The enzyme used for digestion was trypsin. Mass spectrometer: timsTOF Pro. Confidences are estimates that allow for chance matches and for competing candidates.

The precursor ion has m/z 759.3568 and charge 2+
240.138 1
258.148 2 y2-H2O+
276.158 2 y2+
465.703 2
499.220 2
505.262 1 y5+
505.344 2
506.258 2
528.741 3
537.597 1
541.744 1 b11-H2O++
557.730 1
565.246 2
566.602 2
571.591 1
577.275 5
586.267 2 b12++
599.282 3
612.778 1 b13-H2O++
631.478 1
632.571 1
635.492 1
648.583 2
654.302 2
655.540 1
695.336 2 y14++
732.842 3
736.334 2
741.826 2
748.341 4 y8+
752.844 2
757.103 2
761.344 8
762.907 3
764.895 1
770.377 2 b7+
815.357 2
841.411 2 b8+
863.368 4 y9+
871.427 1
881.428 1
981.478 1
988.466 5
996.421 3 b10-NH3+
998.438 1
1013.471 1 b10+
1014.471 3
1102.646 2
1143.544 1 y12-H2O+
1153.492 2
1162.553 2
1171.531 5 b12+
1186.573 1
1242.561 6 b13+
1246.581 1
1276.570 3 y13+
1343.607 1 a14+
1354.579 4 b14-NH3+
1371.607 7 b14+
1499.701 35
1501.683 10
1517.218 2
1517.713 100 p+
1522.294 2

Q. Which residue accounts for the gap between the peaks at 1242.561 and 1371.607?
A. Delta = 129.046; match: glutamate (E) (residue mass 129.043).

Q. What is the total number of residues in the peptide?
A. 15 residues long.

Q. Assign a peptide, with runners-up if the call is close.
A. QLDAARDAGDSAAEK 99%

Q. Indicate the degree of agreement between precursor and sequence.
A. The calculated m/z comes out at 759.3632, for an error of -8.4 ppm.

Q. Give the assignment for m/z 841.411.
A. The peak at m/z 841.411 is the ion b8+, which here means the first 8 residues (QLDAARDA), charge 1+.